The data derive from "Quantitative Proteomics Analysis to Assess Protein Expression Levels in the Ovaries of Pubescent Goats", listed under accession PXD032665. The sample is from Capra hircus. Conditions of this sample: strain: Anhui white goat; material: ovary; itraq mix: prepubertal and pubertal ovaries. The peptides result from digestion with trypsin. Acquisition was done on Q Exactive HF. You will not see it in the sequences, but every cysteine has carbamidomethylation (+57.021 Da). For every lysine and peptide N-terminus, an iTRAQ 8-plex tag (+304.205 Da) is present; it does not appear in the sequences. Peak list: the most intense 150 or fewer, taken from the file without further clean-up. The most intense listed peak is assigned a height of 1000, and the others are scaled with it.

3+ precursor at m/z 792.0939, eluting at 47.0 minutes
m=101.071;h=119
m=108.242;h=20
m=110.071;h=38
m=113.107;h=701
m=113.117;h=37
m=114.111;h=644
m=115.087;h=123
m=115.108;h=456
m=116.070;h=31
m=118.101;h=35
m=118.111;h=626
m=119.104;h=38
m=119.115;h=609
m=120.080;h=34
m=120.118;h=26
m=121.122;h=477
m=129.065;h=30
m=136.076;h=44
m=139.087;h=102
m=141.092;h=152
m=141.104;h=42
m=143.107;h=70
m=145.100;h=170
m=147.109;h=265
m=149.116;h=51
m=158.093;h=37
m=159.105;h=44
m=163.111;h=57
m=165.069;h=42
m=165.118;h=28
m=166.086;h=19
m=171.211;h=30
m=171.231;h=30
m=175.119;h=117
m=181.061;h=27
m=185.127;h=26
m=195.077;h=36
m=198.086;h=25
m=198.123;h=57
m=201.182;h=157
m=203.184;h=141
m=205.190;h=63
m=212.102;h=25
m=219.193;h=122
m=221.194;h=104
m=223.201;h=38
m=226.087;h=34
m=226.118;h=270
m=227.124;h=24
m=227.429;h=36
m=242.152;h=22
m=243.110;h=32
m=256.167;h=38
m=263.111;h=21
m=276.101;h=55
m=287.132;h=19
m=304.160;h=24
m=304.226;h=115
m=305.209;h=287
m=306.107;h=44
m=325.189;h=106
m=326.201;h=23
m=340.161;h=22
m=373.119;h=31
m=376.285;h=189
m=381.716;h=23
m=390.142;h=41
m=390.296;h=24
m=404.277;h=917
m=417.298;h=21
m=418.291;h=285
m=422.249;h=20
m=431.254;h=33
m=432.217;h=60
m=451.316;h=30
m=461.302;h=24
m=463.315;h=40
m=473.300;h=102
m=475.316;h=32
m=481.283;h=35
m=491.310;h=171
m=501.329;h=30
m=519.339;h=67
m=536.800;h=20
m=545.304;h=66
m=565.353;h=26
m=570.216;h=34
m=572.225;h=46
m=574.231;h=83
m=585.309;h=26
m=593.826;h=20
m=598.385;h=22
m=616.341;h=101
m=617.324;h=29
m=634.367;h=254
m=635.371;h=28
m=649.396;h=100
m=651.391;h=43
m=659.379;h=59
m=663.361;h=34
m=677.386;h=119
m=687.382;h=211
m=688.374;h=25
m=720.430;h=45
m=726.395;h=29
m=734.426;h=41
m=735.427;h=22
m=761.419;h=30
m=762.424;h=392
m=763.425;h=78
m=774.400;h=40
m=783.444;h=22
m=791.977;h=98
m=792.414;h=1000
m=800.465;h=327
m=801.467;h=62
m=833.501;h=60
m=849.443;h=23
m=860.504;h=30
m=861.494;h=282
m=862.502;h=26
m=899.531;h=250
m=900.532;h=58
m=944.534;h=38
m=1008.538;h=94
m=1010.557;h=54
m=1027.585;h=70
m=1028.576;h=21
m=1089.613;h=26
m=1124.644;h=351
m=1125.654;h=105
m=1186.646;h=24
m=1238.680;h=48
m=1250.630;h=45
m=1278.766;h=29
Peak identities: 113.11 tag reporter | 114.11 tag reporter | 118.11 tag reporter | 119.12 tag reporter | 121.12 tag reporter | 115.11 tag reporter | 762.42 b4 | 1124.64 y10 | 800.47 y7 | 305.21 cleaved tag | 418.29 b1 | 861.49 b5 | 634.37 b3 | 899.53 y8 | 687.38 y6 | 101.07 immonium Q | 175.12 y1 | 1125.65 y10 isotope | 616.34 y5 | 1008.54 b6 | 763.43 b4 isotope | 1027.59 y9 | 519.34 b2 | 545.30 y4 | 801.47 y7 isotope | 432.22 y3 | 833.50 a5 | 900.53 y8 isotope | 1010.56 y9-NH3 | 1238.68 y11 | 1250.63 b8 | 390.14 int(M(+15.99)QN) | 256.17 int(LAA) | 944.53 b6-CH4SO | 119.10 tag reporter | 113.12 tag reporter | 158.09 y1-NH3 | 118.10 tag reporter | 501.33 b2-H2O | 635.37 b3 isotope | 862.50 b5 isotope | 120.12 tag reporter | 304.16 y2 | 390.30 a1 | 783.44 y7-NH3 | 340.16 int(QNP) | 287.13 y2-NH3
Possible peptides:
1. LTDQVM(+15.99)QNPQVLAALQER, 99%
PTMs: oxidation on M6
Precursor error: -1.3 ppm
Cleavages seen: 17 of 17
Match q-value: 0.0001